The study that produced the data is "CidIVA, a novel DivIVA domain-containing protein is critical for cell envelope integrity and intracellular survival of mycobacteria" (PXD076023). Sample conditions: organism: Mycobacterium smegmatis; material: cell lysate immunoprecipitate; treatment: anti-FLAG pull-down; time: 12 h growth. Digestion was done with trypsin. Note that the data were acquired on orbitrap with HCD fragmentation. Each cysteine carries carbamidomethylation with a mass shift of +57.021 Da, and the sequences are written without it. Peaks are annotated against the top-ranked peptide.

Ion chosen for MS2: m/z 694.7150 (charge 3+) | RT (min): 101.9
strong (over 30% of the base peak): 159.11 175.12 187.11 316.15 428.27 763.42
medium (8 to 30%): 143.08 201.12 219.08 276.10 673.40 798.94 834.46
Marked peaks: 175.12 y1 +R; 428.27 y3 +PR; 763.42 y14++; 798.94 y15++ +A; 834.46 y16++ +A; 187.11 b2 +SV; 316.15 b3 +E; 159.11 a2; 143.08 int(AA)
Top hit: SVEVAAPAAELFAIVADPRR 90%
Elemental formula: C93H152N26O28; Mass error: -1.8 ppm; Explained intensity: 88%; Backbone bonds with an ion: 7 of 19; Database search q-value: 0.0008; Precursor neutral mass: 2081.123 Da